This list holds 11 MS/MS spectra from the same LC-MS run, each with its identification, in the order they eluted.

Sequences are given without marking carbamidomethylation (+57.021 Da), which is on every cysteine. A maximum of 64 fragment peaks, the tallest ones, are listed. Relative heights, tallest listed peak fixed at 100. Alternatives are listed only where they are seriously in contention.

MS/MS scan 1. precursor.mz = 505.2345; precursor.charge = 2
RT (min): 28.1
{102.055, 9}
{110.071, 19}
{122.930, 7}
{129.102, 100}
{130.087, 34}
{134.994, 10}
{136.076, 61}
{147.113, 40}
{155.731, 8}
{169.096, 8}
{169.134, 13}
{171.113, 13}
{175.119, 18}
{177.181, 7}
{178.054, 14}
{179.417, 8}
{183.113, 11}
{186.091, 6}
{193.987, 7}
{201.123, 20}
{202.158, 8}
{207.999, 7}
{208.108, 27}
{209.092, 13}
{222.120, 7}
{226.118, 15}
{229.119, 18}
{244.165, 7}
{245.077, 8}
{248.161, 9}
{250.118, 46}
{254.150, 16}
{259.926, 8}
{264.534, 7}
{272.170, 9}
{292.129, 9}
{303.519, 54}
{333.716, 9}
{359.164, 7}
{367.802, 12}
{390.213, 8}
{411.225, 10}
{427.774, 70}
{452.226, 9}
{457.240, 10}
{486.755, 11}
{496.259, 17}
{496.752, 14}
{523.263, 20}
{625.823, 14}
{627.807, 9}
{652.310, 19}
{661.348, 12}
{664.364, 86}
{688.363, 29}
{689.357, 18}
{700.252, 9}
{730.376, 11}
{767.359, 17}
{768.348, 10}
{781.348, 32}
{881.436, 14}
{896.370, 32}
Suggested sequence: LDEEAYNR
Estimated confidence: almost certain
Explained intensity: 20% | Bond coverage: 6 of 7 | Precursor neutral mass: 1008.454 Da
Identified fragments: imm(E) 102.055; imm(Y) 136.076; y1 175.119; a2 201.123; b2 229.119; y3 452.226; y4 523.263; y5 652.310; y6 781.348; y7 896.370

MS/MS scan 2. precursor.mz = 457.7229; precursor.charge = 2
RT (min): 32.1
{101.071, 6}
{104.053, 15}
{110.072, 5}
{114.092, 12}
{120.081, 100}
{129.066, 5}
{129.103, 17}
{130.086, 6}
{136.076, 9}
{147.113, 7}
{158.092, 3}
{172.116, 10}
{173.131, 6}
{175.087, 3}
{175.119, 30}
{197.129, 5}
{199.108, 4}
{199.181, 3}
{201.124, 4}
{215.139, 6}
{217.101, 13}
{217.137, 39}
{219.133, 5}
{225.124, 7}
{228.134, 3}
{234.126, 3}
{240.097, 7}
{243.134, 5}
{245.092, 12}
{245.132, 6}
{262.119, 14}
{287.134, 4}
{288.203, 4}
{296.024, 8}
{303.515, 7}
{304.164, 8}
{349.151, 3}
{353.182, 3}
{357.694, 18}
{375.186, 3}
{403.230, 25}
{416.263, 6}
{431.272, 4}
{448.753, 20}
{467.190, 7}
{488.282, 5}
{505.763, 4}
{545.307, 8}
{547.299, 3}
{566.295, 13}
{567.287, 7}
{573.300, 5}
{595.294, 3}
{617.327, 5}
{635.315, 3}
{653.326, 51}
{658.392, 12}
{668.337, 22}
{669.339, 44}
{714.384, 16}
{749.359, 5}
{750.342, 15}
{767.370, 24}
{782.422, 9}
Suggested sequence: FNSYVER
Estimated confidence: almost certain
Explained intensity: 44% | Bond coverage: 6 of 6 | Precursor neutral mass: 913.431 Da
Identified fragments: imm(F) 120.081; imm(Y) 136.076; y1-NH3 158.092; y1 175.119; a2 234.126; b2-NH3 245.092; b2 262.119; y2-NH3 287.134; y2 304.164; b3 349.151; y6-H2O++ 375.186; y3 403.230; y4 566.295; y5-H2O 635.315; y5 653.326; y6-H2O 749.359; y6-NH3 750.342; y6 767.370

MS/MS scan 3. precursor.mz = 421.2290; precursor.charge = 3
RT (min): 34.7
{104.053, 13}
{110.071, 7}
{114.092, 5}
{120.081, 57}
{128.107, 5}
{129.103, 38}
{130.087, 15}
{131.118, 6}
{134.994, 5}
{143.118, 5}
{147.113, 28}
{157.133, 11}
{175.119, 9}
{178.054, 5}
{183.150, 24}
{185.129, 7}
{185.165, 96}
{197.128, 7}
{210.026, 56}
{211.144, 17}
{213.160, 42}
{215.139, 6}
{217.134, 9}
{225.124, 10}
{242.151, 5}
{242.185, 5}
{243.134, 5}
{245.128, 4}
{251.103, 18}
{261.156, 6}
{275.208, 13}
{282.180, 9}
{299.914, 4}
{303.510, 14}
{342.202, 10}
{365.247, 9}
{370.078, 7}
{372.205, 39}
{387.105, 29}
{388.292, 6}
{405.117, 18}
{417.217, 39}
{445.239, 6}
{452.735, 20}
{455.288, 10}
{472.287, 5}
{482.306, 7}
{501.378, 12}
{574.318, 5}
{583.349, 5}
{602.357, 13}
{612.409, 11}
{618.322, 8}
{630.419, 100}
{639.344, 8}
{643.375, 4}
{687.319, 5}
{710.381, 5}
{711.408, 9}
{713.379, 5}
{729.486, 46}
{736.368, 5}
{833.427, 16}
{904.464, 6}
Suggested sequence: FPIAPGPHSPNK
Estimated confidence: almost certain
Explained intensity: 29% | Bond coverage: 8 of 11 | Precursor neutral mass: 1260.665 Da
Identified fragments: imm(H) 110.071; imm(F) 120.081; y1-H2O 129.103; y1-NH3 130.087; y1 147.113; a2 217.134; b2 245.128; y2 261.156; internal-PIA 282.180; y11+++ 372.205; y8++ 417.217; y4 445.239; b9++ 452.735; y7 736.368; y8 833.427; b9 904.464

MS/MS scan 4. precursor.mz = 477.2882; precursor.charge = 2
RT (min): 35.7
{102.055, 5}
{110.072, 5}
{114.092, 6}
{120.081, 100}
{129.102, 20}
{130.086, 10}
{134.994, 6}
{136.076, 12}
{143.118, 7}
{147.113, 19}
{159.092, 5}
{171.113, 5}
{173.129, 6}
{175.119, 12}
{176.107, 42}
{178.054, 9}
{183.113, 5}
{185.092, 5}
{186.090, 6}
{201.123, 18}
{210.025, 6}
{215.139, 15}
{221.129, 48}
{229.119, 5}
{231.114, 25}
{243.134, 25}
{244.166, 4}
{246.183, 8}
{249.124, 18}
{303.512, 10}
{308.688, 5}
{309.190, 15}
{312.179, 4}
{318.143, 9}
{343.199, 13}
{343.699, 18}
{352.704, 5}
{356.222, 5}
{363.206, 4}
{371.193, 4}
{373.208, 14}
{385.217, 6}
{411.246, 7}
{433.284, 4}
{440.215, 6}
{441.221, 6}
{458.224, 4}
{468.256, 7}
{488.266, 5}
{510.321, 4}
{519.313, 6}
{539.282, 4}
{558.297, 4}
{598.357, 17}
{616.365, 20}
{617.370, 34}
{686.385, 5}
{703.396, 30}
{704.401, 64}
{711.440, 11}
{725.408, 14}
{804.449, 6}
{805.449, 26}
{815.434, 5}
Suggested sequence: LELPKPEK
Estimated confidence: highly likely
Explained intensity: 16% | Bond coverage: 4 of 7 | Precursor neutral mass: 952.562 Da
Identified fragments: imm(E) 102.055; y1-H2O 129.102; y1-NH3 130.086; y1 147.113; a2 215.139; b2 243.134; b3 356.222; y3 373.208; y5 598.357; y6 711.440

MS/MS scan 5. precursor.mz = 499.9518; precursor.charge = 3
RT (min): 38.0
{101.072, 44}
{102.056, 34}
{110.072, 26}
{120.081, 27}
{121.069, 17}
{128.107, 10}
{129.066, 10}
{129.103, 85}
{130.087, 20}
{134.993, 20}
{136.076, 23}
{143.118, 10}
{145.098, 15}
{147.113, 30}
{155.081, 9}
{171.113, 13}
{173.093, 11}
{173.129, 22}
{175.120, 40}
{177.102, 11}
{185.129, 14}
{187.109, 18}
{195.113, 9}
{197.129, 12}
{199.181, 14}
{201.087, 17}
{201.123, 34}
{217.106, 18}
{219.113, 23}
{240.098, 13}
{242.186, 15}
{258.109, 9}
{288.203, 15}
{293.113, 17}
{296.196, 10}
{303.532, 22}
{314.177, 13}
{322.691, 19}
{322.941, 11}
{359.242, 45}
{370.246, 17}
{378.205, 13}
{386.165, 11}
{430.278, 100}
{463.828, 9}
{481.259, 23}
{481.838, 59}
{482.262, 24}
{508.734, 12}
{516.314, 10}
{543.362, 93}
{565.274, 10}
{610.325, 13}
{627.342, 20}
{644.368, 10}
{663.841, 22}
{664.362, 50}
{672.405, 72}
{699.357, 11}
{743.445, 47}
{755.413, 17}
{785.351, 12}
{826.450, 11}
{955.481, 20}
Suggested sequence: KIQEQQAELAAIR
Estimated confidence: almost certain
Explained intensity: 44% | Bond coverage: 10 of 12 | Precursor neutral mass: 1496.834 Da
Identified fragments: imm(Q) 101.072; imm(E) 102.056; y1 175.120; b2 242.186; y2 288.203; b5++ 314.177; y3 359.242; b3 370.246; b6++ 378.205; internal-QEQ 386.165; y4 430.278; b4-NH3 482.262; y5 543.362; b5-NH3 610.325; b5 627.342; y6 672.405; y7 743.445; b6 755.413; b7 826.450; b8 955.481

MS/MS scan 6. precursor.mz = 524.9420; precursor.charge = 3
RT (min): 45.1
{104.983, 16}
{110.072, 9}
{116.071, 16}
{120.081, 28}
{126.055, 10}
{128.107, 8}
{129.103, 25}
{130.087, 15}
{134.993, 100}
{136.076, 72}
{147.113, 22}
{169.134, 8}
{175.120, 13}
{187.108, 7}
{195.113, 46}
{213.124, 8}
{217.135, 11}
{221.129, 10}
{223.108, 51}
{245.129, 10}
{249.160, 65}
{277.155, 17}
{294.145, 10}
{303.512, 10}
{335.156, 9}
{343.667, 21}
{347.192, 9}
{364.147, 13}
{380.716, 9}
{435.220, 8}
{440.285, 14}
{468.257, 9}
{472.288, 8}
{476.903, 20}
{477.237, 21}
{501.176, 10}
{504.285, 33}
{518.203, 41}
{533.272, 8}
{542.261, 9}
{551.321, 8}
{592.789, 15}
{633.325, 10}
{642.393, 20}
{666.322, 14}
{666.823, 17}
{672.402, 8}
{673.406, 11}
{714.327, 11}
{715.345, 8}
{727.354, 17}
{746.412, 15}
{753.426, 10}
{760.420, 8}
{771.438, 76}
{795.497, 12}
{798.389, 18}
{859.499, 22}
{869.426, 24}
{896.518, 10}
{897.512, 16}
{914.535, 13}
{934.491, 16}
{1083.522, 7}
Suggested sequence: DKCNPVLLEPIM[Oxidation]K
Estimated confidence: almost certain
Explained intensity: 20% | Bond coverage: 7 of 12 | Precursor neutral mass: 1571.804 Da
Identified fragments: y1-H2O 129.103; y1-NH3 130.087; y1 147.113; y2 294.145; y4-CH4SO 440.285; b4-NH3 501.176; y4 504.285; b4 518.203; y5 633.325; b6 714.327; y6 746.412; y7-CH4SO 795.497; y7 859.499

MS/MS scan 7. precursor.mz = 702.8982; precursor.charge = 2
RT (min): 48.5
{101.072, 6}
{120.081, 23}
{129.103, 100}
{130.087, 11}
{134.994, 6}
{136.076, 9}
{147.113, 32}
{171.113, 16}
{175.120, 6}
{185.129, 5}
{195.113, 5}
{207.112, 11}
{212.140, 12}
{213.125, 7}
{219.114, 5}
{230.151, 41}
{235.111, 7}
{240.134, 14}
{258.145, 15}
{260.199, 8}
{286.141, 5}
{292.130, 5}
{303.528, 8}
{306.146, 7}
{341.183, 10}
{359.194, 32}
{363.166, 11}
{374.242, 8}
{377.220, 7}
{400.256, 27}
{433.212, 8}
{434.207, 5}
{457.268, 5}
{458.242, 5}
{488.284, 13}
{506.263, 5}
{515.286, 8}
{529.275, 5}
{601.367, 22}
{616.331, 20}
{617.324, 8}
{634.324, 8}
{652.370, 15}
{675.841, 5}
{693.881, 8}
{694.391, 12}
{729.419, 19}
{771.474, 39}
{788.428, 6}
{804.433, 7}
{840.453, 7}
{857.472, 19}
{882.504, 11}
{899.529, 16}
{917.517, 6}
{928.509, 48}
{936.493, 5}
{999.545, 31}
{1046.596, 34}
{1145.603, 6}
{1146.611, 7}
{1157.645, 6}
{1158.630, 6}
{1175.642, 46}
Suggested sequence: TKEFQGILNNLK
Estimated confidence: almost certain
Explained intensity: 61% | Bond coverage: 10 of 11 | Precursor neutral mass: 1403.782 Da
Identified fragments: imm(Q) 101.072; imm(F) 120.081; y1-H2O 129.103; y1-NH3 130.087; y1 147.113; b2-H2O 212.140; b2-NH3 213.125; b2 230.151; y2 260.199; b3-H2O 341.183; b3 359.194; y3 374.242; y4 488.284; b4 506.263; y9-NH3++ 515.286; y5 601.367; b5 634.324; y11++ 652.370; precursor-H2O++ 693.881; precursor-NH3++ 694.391; y7 771.474; b7 804.433; y8-NH3 882.504; y8 899.529; b8 917.517; y9 1046.596; b10 1145.603; b10 iso1 1146.611; y10-H2O 1157.645; y10-NH3 1158.630; y10 1175.642
Apparently also in the isolation window: LGSFAAQITDGPVK (2+), giving b2 171.113; b3 258.145; y4 400.256; y6 616.331; y7 729.419; b8 788.428; y8 857.472; y9 928.509; y10 999.545

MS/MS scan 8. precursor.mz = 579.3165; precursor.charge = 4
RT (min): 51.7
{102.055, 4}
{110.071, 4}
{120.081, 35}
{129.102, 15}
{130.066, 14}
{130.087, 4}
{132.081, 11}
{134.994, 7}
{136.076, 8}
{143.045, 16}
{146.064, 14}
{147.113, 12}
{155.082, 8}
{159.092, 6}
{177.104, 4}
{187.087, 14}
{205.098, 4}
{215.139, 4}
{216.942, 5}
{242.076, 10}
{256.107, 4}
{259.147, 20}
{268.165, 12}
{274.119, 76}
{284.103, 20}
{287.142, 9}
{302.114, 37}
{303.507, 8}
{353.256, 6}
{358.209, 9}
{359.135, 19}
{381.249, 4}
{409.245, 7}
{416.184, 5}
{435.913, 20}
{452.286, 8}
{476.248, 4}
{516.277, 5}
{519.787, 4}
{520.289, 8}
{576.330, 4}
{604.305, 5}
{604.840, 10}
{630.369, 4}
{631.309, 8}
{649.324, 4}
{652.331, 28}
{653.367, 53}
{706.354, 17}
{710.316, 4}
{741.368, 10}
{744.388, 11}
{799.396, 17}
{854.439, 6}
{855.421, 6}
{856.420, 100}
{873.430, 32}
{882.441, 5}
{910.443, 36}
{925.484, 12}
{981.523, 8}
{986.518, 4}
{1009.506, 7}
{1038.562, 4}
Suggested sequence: RTYVEGFGVPGLIAIHQNGTGK
Estimated confidence: almost certain
Explained intensity: 36% | Bond coverage: 14 of 21 | Precursor neutral mass: 2313.237 Da
Identified fragments: imm(E) 102.055; imm(H) 110.071; imm(F) 120.081; y1-H2O 129.102; y1-NH3 130.087; imm(Y) 136.076; y1 147.113; internal-PGL 268.165; internal-PGLI 381.249; y13+++ 435.913; internal-PGLIA 452.286; y5 476.248; y10++ 519.787; b4 520.289; y11++ 576.330; y6 604.305; y12++ 604.840; b5 649.324; y13++ 653.367; b6 706.354; y7 741.368; y8 854.439; a8 882.441; b8 910.443; y9 925.484; b9 1009.506; y10 1038.562

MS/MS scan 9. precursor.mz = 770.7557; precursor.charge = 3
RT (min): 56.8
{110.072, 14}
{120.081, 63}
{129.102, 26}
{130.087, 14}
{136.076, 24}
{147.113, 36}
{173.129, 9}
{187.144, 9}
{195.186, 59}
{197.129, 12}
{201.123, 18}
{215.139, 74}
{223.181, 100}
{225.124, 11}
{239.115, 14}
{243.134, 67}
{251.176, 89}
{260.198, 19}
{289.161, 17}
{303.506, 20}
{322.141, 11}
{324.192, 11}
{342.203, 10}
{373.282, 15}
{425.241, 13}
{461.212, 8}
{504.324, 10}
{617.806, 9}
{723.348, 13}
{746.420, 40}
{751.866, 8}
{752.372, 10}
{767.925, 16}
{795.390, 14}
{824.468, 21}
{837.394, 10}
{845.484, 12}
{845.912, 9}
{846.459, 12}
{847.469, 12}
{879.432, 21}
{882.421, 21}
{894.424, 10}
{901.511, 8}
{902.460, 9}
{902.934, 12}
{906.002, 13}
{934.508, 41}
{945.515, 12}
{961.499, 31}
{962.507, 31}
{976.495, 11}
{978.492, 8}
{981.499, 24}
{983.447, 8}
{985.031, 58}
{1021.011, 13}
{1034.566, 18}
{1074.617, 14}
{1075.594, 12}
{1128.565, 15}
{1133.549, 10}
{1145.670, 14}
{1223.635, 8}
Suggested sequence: ELVTGYLNFQATKVPAFANVK
Estimated confidence: almost certain
Explained intensity: 46% | Bond coverage: 10 of 20 | Precursor neutral mass: 2309.245 Da
Identified fragments: imm(F) 120.081; y1-H2O 129.102; y1-NH3 130.087; imm(Y) 136.076; y1 147.113; internal-VT-CO 173.129; internal-VP 197.129; internal-VT 201.123; a2 215.139; b2-H2O 225.124; b2 243.134; internal-TGY 322.141; b3-H2O 324.192; b3 342.203; b4-H2O 425.241; internal-NFQA 461.212; y7 746.420; y14++ 767.925; y15++ 824.468; y8 845.484; y16++ 906.002; y17++ 934.508; y18++ 985.031; y19++ 1034.566; y11 1145.670

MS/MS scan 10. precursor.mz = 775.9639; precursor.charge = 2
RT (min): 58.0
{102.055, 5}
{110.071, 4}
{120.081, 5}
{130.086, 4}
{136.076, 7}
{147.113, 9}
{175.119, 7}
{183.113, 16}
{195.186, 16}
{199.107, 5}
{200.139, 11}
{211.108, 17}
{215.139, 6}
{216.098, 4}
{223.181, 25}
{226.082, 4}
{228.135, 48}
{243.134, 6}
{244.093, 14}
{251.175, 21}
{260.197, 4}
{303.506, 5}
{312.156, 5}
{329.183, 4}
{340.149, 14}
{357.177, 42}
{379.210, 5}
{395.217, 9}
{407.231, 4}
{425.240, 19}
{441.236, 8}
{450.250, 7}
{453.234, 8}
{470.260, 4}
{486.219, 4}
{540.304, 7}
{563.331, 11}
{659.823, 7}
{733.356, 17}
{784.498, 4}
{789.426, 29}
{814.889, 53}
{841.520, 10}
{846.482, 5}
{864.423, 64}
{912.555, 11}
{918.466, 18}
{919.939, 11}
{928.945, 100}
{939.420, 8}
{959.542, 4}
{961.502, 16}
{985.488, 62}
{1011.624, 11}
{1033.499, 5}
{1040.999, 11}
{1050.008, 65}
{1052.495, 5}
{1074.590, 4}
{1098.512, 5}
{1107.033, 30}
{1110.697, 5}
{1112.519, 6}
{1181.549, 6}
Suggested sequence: TPLEVVAGPLGVTGLK
Estimated confidence: highly likely
Explained intensity: 9% | Bond coverage: 8 of 15 | Precursor neutral mass: 1549.913 Da
Identified fragments: imm(E) 102.055; y1-NH3 130.086; y1 147.113; b2 199.107; y2 260.197; b4 441.236; b5 540.304; y8 784.498; y9 841.520; b9-H2O 846.482; y10 912.555; y11 1011.624; y12 1110.697
Apparently also in the isolation window: LNELEVYFREDEPELAGFR (3+), giving y1 175.119; b2 228.135; b3 357.177; y3 379.210; y4 450.250; b4 470.260; y5 563.331; y7 789.426; y8 918.466; y9 1033.499

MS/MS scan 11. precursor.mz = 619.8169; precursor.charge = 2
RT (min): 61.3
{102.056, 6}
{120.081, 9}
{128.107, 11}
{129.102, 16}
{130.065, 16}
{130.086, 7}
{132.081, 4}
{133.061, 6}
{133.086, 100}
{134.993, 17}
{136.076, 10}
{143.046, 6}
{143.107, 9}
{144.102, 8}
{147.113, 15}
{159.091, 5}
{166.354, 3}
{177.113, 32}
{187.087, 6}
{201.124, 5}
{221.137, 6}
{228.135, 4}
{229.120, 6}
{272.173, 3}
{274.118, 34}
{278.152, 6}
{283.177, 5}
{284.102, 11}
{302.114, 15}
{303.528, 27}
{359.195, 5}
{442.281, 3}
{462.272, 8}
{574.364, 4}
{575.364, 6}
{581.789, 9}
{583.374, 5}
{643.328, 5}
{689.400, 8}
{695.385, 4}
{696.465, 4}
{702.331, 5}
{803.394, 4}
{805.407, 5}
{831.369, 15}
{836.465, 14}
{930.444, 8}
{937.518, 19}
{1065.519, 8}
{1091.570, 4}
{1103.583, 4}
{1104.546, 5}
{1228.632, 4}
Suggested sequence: DWTFNLALMK
Estimated confidence: almost certain
Explained intensity: 33% | Bond coverage: 7 of 9 | Precursor neutral mass: 1237.619 Da
Identified fragments: imm(F) 120.081; y1-H2O 129.102; y1-NH3 130.086; y1 147.113; imm(W) 159.091; a2 274.118; y2 278.152; b2-H2O 284.102; b2 302.114; y4 462.272; y5 575.364; y6 689.400; b7-NH3 831.369; y7 836.465; y8 937.518

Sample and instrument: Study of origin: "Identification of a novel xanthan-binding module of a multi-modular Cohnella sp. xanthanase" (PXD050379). Sampled organism(s): Cohnella sp. The protease here was trypsin. Mass spectrometer: Q Exactive HF. Fragmentation method: HCD.